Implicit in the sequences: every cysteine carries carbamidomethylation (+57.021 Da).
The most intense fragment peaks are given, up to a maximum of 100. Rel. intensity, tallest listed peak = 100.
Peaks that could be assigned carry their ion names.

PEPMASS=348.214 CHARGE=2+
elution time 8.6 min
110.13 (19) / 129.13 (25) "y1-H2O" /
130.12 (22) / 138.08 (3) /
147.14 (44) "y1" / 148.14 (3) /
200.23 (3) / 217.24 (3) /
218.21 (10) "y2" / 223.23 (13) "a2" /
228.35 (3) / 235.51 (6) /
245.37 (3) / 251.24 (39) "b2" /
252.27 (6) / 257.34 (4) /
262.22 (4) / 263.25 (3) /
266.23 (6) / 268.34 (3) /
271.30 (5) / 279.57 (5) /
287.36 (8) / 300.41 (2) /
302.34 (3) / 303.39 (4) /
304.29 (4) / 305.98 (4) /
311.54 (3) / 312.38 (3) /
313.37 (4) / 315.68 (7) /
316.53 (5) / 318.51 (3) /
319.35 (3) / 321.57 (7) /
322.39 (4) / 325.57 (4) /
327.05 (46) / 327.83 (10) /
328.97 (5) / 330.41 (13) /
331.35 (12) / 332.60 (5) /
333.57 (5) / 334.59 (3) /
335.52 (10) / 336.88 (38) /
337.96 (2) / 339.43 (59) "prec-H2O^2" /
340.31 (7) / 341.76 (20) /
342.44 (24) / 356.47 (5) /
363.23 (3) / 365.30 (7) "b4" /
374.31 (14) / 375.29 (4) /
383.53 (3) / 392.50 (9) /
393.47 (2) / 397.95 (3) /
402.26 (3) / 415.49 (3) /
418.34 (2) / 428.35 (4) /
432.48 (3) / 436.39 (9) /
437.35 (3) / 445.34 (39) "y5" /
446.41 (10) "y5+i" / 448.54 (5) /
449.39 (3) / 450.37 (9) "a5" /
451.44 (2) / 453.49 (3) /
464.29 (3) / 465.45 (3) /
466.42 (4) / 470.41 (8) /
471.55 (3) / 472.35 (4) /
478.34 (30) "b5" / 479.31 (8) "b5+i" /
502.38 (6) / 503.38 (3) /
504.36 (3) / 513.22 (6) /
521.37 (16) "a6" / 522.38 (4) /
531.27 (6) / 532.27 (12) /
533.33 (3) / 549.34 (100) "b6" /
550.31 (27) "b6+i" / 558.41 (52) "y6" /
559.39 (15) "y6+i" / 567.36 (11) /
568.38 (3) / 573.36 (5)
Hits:
#1 HIGGIAK, 95%
Modified residues: none
Elemental formula: C31H54N10O8
Neutral mass: 694.413 Da
Order not fixed by the main ion series: none

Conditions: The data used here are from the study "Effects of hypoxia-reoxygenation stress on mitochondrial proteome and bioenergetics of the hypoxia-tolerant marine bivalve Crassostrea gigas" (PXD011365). This one is from Magallana gigas. The sample: material: gill mitochondria; extract: phosphoprotein-enriched mitochondrial proteins. Peptides were produced with trypsin as the protease. Note that fragmentation was by CID. Fragment m/z values are accurate only to about 0.5.